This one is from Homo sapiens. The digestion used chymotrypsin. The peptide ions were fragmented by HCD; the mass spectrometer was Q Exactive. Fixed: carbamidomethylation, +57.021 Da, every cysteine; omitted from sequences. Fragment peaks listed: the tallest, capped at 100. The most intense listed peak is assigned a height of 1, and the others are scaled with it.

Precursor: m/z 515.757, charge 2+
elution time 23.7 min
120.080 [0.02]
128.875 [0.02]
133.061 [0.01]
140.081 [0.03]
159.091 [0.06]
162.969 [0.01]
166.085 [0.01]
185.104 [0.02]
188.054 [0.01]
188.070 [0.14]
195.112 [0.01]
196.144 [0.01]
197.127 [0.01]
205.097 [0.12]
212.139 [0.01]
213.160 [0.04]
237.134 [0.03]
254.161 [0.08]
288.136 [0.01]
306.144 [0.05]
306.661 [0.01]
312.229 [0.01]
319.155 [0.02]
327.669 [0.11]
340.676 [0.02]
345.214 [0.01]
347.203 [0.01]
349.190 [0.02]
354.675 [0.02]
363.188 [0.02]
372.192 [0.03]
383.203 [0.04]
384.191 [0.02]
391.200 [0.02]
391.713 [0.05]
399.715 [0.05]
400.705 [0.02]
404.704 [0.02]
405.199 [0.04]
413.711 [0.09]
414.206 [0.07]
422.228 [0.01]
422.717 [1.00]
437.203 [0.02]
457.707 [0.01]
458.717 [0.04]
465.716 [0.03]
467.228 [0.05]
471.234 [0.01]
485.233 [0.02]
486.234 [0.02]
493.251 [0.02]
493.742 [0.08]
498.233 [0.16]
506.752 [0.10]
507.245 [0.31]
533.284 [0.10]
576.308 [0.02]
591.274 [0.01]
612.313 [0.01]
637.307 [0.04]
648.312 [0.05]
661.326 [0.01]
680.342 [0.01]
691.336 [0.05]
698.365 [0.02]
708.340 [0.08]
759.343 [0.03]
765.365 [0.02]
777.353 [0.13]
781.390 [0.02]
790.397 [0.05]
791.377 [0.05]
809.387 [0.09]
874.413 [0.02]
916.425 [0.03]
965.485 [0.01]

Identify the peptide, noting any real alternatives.
1. PREDRATW (0.99)

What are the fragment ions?
ion	m/z
imm W	159.091
y(1)	205.097
b(2)-NH3	237.134
b(2)	254.161
y(2)-H2O	288.136
y(2)	306.144
b(5)-NH3^2+	319.155
b(5)^2+	327.669
b(6)-NH3^2+	354.675
b(6)^2+	363.188
b(3)	383.203
b(7)-H2O^2+	404.704
b(7)-NH3^2+	405.199
b(7)^2+	413.711
y(7)-NH3^2+	458.717
y(7)^2+	467.228
b(4)	498.233
prec-H2O^2+	506.752
prec-NH3^2+	507.245
y(4)	533.284
b(5)-NH3	637.307
y(5)	648.312
b(6)-NH3	708.340
y(6)-H2O	759.343
y(6)	777.353
b(7)-NH3	809.387
y(7)-NH3	916.425